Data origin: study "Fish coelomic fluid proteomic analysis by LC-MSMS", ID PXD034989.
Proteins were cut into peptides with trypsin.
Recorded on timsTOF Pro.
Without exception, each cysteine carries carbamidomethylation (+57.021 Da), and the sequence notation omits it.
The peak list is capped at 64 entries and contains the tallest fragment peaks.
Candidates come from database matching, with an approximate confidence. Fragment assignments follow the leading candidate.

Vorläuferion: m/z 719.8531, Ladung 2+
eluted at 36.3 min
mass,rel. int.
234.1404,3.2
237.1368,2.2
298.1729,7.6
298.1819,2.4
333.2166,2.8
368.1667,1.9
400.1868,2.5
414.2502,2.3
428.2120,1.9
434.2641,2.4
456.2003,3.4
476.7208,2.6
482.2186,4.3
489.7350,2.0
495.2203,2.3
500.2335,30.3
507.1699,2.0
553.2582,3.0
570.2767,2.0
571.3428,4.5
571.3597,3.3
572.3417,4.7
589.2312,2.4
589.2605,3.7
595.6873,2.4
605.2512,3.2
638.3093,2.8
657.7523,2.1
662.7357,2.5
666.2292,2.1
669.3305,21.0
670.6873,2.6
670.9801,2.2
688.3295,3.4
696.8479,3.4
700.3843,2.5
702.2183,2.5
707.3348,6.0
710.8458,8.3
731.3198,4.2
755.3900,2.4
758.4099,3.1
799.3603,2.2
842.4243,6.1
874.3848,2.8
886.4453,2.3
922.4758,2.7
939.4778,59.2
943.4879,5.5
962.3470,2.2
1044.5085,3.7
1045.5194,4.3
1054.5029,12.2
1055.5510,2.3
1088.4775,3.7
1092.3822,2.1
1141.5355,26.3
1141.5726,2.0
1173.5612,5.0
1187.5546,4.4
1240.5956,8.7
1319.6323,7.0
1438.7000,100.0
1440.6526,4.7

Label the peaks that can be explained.
y2 +SK (234.1404) | y3 +V (333.2166) | y4 +T (434.2641) | y7 +SFS (755.3900) | y8 +S (842.4243) | y9 +P (939.4778) | y10 +D (1054.5029) | y11 +S (1141.5355) | y12 +V (1240.5956) | y13²⁺ +P (669.3305) | b3 +TPV (298.1729) | b5 +SD (500.2335) | y13-H2O (1319.6323) | b5-H2O (482.2186) | b11-H2O (1088.4775) | b12-H2O (1187.5546) | p-H2O²⁺ (710.8458) | p (1438.7000)

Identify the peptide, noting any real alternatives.
1. TPVSDPSSFSTVSK | 99%

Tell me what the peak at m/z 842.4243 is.
For m/z 842.4243, the assignment is y8: the last 8 residues (SSFSTVSK), charge 1+.

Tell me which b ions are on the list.
b3 and b5.